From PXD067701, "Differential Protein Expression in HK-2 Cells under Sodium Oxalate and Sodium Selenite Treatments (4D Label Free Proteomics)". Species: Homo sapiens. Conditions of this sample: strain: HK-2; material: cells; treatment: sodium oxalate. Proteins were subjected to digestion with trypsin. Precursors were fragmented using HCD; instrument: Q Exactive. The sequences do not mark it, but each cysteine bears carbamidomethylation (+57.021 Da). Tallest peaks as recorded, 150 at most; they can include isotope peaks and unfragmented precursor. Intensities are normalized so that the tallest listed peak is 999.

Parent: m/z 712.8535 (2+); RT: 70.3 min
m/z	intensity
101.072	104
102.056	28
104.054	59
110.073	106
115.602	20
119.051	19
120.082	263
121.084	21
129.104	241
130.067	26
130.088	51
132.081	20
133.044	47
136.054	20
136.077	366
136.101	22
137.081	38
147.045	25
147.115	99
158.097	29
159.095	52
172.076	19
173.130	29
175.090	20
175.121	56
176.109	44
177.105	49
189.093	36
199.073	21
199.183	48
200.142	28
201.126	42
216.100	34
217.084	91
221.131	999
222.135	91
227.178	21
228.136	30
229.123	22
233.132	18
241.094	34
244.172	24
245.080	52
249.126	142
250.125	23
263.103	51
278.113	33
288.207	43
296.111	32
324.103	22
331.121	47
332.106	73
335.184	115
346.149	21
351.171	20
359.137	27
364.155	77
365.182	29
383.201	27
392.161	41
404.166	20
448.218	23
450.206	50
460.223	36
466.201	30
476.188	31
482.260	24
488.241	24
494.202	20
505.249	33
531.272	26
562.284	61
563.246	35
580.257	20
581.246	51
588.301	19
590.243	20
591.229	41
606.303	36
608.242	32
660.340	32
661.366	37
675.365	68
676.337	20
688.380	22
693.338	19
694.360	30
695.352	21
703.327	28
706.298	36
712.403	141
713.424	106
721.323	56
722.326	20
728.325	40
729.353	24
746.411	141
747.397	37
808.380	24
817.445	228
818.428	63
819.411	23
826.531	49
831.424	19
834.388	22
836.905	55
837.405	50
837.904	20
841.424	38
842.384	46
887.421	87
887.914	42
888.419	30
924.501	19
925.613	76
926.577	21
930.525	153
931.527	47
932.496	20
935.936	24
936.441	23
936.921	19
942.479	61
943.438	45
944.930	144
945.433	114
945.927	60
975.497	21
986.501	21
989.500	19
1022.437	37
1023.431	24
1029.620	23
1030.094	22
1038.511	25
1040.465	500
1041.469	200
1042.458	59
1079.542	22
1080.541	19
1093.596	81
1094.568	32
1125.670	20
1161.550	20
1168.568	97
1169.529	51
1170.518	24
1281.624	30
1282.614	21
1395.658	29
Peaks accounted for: 175.121 (y1 +R) | 288.207 (y2 +L) | 562.284 (y4 +NC) | 675.365 (y5 +L) | 746.411 (y6 +A) | 817.445 (y7 +A) | 930.525 (y8 +L) | 1093.596 (y9 +Y) | 172.076 (b2 +GN) | 332.106 (b3 +C) | 158.097 (y1-NH3) | 590.243 (b5-H2O) | 591.229 (b5-NH3) | 133.044 (Imm-C(cam)) | 136.077 (Imm-Y) | 137.081 (Imm-Y isotope) | 931.527 (y8 isotope)
ID: GNCYLAALNCLR
P(correct): 0.99
Elemental formula: C59H97N19O18S2
Calculated monoisotopic mass: 1423.6700 Da
Matched intensity: 17%
Observed mass: 1423.692 Da